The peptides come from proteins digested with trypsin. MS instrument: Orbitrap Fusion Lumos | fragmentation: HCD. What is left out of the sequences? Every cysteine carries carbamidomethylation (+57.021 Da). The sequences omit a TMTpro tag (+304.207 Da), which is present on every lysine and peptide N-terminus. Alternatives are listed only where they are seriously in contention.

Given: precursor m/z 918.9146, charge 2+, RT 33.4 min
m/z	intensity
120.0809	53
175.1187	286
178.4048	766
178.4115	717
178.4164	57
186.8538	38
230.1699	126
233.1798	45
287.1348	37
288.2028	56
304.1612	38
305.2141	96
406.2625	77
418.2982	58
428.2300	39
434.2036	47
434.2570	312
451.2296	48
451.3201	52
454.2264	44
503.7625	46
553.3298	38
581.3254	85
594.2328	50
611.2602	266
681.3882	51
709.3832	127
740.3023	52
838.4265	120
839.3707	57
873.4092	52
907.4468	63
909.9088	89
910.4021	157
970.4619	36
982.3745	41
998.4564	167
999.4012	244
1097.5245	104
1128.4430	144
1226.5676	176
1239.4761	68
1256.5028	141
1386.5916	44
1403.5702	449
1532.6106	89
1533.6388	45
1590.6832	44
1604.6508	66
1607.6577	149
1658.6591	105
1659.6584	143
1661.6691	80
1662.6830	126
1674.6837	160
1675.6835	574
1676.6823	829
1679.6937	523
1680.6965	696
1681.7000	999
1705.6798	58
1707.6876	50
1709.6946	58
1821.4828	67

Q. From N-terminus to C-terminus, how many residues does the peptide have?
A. Number of residues: 11.

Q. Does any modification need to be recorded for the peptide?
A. No.

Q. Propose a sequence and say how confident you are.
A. EFQECVECFER
Estimated confidence: very strong

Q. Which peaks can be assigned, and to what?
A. {"1403.5702": "y10", "434.2570": "b1", "175.1187": "y1", "611.2602": "y4", "999.4012": "y7", "1226.5676": "b7", "998.4564": "b5", "910.4021": "precursor-NH3^2+", "1128.4430": "y8", "1256.5028": "y9", "709.3832": "b3", "838.4265": "b4", "1097.5245": "b6", "305.2141": "cleaved tag", "909.9088": "precursor-H2O^2+", "581.3254": "b2", "406.2625": "a1", "1239.4761": "y9-NH3", "839.3707": "y6", "120.0809": "immonium F", "740.3023": "y5", "681.3882": "a3", "594.2328": "y4-NH3", "451.2296": "y3", "434.2036": "y3-NH3", "1386.5916": "b8", "982.3745": "y7-NH3", "553.3298": "a2", "304.1612": "y2", "287.1348": "y2-NH3", "970.4619": "a5"}

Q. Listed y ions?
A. y1, y2, y3, y4, y5, y6, y7, y8, y9 and y10.

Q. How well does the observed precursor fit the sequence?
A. The calculated value is m/z 918.9144, and the resulting error is +0.2 ppm.

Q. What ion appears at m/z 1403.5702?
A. The peak at m/z 1403.5702 is assigned to y10, which represents the last 10 residues (FQECVECFER), charge 1+.